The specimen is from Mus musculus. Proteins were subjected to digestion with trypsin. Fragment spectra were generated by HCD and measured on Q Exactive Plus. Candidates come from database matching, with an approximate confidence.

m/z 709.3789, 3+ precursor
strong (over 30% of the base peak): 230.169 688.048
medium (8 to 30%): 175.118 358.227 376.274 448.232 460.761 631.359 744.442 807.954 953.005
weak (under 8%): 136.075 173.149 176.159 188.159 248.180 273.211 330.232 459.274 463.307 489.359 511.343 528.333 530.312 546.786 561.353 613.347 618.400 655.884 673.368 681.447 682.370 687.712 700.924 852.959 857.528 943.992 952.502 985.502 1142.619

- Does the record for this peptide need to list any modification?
  Yes. What should be reported: a TMT 6/10/11-plex tag on the N-terminus, oxidation on M8, a TMT 6/10/11-plex tag on K10 and carbamidomethylation on C12.

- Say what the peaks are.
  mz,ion
175.12,y_1
448.23,y_3
460.76,y_5^2
358.23,b_1
459.27,b_2
530.31,b_3
631.36,b_4
744.44,b_5
857.53,b_6
613.35,b_4-H2O
1142.62,b_9-CH4SO
330.23,a_1
688.05,parent-CH4SO^3
230.17,whole tag

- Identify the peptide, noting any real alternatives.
  (+229.16)-QTATILSM(+15.99)DK(+229.16)DC(+57.02)LR 99%

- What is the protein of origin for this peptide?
  GTP-binding protein 1 (Gtpbp1, O08582), residues 520 to 533.

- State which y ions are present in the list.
  y1, y3 and y5.